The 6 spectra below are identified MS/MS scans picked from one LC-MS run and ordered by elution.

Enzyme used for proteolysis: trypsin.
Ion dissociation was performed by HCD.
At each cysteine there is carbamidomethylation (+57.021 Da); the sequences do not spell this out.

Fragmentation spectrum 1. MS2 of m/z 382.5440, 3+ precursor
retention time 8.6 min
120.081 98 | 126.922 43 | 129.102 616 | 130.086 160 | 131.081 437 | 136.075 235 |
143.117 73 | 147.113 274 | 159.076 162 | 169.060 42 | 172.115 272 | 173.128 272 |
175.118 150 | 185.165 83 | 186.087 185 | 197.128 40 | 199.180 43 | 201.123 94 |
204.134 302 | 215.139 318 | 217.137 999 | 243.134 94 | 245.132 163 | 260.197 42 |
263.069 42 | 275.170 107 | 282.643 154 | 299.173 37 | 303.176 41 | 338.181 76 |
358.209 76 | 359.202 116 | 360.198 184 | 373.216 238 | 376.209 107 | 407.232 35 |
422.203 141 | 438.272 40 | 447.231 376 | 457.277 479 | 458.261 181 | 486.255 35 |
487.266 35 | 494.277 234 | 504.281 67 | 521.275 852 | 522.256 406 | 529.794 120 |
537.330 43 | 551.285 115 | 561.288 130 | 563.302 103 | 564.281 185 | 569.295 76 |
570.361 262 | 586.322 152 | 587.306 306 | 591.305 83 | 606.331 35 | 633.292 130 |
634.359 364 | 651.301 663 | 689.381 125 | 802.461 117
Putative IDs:
#1 SAGQLKLEDGK (99%)
Peak identities: 129.102: y(1)-18 | 130.086: y(1)-17 | 131.081: a(2) | 147.113: y(1) | 159.076: b(2) | 204.134: y(2) | 299.173: internal-GQL | 486.255: internal-KLED | 494.277: y(9)(2+) | 529.794: y(10)(2+) | 561.288: y(5) | 689.381: y(6) | 802.461: y(7)

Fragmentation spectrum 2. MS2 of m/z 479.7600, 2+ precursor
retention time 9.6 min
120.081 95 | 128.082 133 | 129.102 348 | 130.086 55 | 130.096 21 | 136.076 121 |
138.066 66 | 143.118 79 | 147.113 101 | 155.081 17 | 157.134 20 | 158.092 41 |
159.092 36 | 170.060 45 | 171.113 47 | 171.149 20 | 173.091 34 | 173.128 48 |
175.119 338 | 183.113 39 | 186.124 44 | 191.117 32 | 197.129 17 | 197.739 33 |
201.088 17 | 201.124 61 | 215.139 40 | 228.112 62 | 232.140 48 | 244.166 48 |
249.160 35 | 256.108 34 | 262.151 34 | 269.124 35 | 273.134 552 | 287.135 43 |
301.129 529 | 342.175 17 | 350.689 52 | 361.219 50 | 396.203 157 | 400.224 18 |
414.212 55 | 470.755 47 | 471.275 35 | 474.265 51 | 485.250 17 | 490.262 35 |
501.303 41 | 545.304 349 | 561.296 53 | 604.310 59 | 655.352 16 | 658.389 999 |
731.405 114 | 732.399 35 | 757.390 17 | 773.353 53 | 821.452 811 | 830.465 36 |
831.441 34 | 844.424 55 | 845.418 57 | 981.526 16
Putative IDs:
#1 HYIAAVER (99%)
Peak identities: 136.076: Imm-Y | 143.118: internal-AV-28 | 158.092: y(1)-17 | 171.113: internal-AV | 175.119: y(1) | 273.134: a(2) | 287.135: y(2)-17 | 301.129: b(2) | 396.203: b(3)-18 | 414.212: b(3) | 470.755: precursor-18(2+) | 474.265: y(4) | 485.250: b(4) | 545.304: y(5) | 655.352: b(6) | 658.389: y(6) | 821.452: y(7)

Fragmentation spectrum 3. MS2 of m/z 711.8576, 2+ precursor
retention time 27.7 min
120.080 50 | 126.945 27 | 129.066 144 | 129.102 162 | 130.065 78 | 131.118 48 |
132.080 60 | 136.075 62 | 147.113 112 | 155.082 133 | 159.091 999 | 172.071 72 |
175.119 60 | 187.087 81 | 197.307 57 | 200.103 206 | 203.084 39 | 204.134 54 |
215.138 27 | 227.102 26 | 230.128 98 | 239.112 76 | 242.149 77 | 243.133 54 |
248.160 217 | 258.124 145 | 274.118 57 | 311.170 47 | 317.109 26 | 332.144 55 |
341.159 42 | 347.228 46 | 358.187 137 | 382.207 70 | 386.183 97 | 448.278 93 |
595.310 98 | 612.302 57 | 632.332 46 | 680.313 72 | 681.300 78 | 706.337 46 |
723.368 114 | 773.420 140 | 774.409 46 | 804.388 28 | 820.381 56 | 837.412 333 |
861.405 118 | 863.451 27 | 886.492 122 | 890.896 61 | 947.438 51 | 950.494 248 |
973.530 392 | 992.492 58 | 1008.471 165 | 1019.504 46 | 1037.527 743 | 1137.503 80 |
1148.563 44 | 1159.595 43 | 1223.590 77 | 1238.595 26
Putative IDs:
#1 GAAWSLNQM[Oxidation]TVTK (99%)
Peak identities: 129.066: b(2) | 129.102: y(1)-18 | 147.113: y(1) | 159.091: Imm-W | 200.103: b(3) | 230.128: internal-AW-28 | 248.160: y(2) | 258.124: internal-AW | 274.118: internal-WS | 347.228: y(3) | 358.187: a(4) | 386.183: b(4) | 448.278: y(4) | 595.310: y(5) | 612.302: y(10)(2+) | 706.337: y(6)-17 | 723.368: y(6) | 820.381: y(7)-17 | 837.412: y(7) | 886.492: y(8)-64 | 950.494: y(8) | 973.530: y(9)-64 | 1037.527: y(9)

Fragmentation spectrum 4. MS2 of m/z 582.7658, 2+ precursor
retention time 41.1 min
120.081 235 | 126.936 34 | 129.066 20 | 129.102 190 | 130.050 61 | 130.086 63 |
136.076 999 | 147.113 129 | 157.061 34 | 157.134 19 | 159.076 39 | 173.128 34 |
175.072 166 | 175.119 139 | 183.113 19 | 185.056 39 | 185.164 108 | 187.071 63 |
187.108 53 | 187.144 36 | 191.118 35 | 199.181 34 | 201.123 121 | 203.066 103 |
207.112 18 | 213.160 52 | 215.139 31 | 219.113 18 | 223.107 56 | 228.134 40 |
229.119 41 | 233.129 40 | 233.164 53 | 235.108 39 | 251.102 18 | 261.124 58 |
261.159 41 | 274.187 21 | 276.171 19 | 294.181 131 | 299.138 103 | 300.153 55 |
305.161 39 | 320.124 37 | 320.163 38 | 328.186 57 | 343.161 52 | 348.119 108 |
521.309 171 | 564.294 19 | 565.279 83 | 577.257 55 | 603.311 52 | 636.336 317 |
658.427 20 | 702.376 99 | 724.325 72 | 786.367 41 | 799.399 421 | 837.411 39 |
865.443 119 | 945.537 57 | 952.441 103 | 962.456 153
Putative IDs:
#1 DSYYDGGLFK (99%)
Peak identities: 120.081: Imm-F | 129.102: y(1)-18 | 130.086: y(1)-17 | 136.076: Imm-Y | 147.113: y(1) | 175.072: a(2) | 185.056: b(2)-18 | 203.066: b(2) | 223.107: internal-SY-28 | 228.134: internal-GGL | 251.102: internal-SY | 261.159: y(5)(2+) | 276.171: y(2)-18 | 294.181: y(2) | 343.161: internal-DGGL | 348.119: b(3)-18 | 521.309: y(5) | 636.336: y(6) | 799.399: y(7) | 962.456: y(8)

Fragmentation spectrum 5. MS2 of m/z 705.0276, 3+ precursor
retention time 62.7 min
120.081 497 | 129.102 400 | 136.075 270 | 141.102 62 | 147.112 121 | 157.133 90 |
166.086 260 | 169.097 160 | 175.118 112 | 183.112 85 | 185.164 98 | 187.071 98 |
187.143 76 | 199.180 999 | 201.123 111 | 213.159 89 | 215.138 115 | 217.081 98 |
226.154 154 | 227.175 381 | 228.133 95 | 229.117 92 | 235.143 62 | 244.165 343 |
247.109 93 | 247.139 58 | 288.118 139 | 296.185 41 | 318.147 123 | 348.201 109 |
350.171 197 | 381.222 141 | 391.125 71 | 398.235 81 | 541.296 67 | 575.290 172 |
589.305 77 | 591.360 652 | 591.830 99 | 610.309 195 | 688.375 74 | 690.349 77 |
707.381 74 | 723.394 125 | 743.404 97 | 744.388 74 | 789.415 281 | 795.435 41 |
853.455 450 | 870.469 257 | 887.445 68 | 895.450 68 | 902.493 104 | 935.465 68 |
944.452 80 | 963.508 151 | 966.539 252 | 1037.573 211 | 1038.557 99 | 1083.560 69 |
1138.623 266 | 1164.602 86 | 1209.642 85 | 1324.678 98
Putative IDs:
#1 LITDAAGM[Oxidation]DATAIFDPIHPK (99%)
Peak identities: 120.081: Imm-F | 129.102: y(1)-18 | 147.112: y(1) | 187.071: internal-DA | 187.143: internal-IT-28 | 199.180: a(2) | 215.138: internal-IT | 217.081: internal-TD | 226.154: y(2)-18 | 227.175: b(2) | 244.165: y(2) | 288.118: internal-TDA | 296.185: y(5)(2+) | 348.201: internal-PIH | 381.222: y(3) | 391.125: internal-AGM[Oxidation]D | 591.360: y(5) | 688.375: y(6)-18 | 853.455: y(7) | 935.465: b(18)(2+) | 966.539: y(8) | 1037.573: y(9) | 1138.623: y(10) | 1324.678: y(12)

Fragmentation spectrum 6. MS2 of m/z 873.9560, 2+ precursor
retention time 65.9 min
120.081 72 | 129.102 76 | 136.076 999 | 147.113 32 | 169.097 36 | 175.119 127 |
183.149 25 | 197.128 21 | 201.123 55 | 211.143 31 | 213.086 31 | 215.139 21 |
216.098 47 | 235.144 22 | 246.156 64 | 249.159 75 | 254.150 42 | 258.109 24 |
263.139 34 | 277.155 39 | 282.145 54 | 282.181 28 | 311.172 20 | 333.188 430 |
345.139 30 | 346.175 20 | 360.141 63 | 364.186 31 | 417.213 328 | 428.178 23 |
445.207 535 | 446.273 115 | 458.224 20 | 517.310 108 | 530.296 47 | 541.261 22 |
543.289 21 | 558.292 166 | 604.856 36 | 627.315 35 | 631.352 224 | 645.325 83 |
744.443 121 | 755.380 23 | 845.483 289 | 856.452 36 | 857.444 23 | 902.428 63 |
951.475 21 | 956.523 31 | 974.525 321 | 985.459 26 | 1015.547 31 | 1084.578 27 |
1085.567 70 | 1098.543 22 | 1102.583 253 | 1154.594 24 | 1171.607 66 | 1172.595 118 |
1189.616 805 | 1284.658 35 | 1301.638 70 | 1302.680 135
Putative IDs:
#1 [Gln->pyro-Glu]-QGIYLSQETLNAISAR (99%)
Peak identities: 136.076: Imm-Y | 175.119: y(1) | 197.128: internal-TL-18 | 201.123: internal-LS | 215.139: internal-TL | 216.098: internal-SQ | 246.156: y(2) | 249.159: internal-IY-28 | 254.150: a(3) | 258.109: internal-QE | 277.155: internal-IY | 282.145: b(3) | 333.188: y(3) | 345.139: internal-SQE | 346.175: internal-YLS-18 | 364.186: internal-YLS | 417.213: a(4) | 428.178: b(4)-17 | 445.207: b(4) | 446.273: y(4) | 458.224: internal-LSQE | 517.310: y(5) | 530.296: a(5) | 541.261: b(5)-17 | 558.292: b(5) | 627.315: b(6)-18 | 631.352: y(6) | 645.325: b(6) | 744.443: y(7) | 845.483: y(8) | 902.428: b(8) | 956.523: y(9)-18 | 974.525: y(9) | 985.459: b(9)-18 | 1084.578: y(10)-18 | 1085.567: y(10)-17 | 1098.543: b(10)-18 | 1102.583: y(10) | 1171.607: y(11)-18 | 1172.595: y(11)-17 | 1189.616: y(11) | 1301.638: b(12)